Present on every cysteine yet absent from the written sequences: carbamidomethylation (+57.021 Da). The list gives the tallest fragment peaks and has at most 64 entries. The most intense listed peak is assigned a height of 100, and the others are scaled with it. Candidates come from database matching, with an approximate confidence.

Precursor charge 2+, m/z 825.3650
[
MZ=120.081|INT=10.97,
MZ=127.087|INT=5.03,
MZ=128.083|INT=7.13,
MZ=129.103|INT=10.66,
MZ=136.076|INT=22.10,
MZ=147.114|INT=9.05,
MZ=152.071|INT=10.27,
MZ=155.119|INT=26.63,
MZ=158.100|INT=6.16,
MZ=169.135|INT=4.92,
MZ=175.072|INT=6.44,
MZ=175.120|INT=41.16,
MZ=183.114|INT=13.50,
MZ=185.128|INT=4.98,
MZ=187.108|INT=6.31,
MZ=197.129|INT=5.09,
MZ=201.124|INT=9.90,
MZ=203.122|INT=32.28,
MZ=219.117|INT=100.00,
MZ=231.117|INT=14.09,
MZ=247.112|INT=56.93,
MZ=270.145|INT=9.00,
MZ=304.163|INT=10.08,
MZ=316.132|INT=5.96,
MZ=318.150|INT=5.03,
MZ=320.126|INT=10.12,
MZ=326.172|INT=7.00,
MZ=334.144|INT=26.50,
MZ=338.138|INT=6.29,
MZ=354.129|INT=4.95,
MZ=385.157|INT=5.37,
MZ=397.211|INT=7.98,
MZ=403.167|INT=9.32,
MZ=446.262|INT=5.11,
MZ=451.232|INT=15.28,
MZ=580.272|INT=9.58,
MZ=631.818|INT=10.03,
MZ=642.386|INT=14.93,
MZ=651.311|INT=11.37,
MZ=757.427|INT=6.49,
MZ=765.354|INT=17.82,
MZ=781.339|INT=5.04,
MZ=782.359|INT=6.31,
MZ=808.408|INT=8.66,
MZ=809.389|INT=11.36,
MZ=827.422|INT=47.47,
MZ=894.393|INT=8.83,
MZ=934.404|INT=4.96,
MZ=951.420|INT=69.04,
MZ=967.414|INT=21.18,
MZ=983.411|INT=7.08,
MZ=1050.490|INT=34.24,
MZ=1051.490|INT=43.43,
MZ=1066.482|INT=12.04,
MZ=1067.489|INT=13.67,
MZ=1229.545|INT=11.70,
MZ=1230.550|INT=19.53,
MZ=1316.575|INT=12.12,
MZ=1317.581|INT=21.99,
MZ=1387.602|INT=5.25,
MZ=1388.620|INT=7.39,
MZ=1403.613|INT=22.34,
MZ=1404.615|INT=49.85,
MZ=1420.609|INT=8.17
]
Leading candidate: none found

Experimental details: The sample analysed here came from Homo sapiens. Experimental condition: strain: Huh7; material: cells; extract: Flag immunoprecipitate, in-gel trypsin digest. Peptides were generated by digestion with trypsin. The mass spectrometer used was Q Exactive HF-X, with HCD as the fragmentation method.